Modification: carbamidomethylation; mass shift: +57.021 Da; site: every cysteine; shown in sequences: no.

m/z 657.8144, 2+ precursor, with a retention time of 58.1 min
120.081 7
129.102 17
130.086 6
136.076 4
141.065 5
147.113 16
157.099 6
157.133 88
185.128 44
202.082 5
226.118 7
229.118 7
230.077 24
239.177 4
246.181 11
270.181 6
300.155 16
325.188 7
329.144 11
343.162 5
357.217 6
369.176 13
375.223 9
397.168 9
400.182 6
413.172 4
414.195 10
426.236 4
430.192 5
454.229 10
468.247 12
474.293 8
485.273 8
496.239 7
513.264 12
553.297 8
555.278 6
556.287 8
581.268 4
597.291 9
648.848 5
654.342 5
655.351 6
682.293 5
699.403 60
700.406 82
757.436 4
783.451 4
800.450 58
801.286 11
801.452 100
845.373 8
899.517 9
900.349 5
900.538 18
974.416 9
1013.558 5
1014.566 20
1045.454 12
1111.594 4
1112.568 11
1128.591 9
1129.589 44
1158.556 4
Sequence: GVLAEYTSTDMK
Confidence: 90%
Chemical formula: C56H91N13O21S
Mass error: -2.3 ppm
Bond coverage: 6 of 11
Order taken from the database: G1-V2, Y6-T7, S8-M11
Fragment matches: 129.102 = a2; 147.113 = y1; 1045.454 = y9; 974.416 = y8; 845.373 = y7; 157.099 = b2; 130.086 = y1-17; 270.181 = b3; 136.076 = Y immonium; 581.268 = y5; 1158.556 = y10
Probably co-isolated: ALDNVTPQVEVK, 2+, precursor 656.86. Ions: 185.128 = b2; 246.181 = y2; 300.155 = b3; 375.223 = y3; 474.293 = y4; 699.403 = y6; 800.450 = y7; 899.517 = y8; 1013.558 = y9; 1128.591 = y10

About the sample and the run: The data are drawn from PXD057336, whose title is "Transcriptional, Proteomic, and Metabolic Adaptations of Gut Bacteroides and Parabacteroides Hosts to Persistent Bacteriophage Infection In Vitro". Digestion enzyme: trypsin. Which instrument and fragmentation? Orbitrap Exploris 480 and HCD.